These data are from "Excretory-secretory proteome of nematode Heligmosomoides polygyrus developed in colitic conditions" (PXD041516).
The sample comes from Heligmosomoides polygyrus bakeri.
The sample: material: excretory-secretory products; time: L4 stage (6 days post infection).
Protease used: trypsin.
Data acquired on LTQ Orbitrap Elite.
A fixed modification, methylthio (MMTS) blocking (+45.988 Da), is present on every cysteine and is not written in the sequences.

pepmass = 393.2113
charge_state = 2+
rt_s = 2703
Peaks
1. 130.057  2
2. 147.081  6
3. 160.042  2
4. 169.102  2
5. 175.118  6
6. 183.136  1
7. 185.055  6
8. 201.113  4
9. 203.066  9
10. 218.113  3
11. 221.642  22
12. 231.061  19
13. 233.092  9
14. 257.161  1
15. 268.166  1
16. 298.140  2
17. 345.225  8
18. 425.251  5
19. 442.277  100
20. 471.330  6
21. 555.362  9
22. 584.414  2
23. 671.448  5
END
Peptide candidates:
  DDLPAVR	almost certain
PTMs: none | Chemical formula: C33H56N10O12 | Calculated monoisotopic mass: 784.4079 Da | Precursor error: +0.2 ppm | Bond coverage: 4 of 6 | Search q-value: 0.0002 | Organism: Heligmosomoides polygyrus | Order taken from the database: A5-V6
Annotated peaks: 175.118 y1 | 203.066 a2 | 221.642 y4++ | 231.061 b2 | 257.161 y2-NH3 | 268.166 internal PAV | 345.225 y3 | 425.251 y4-NH3 | 442.277 y4 | 555.362 y5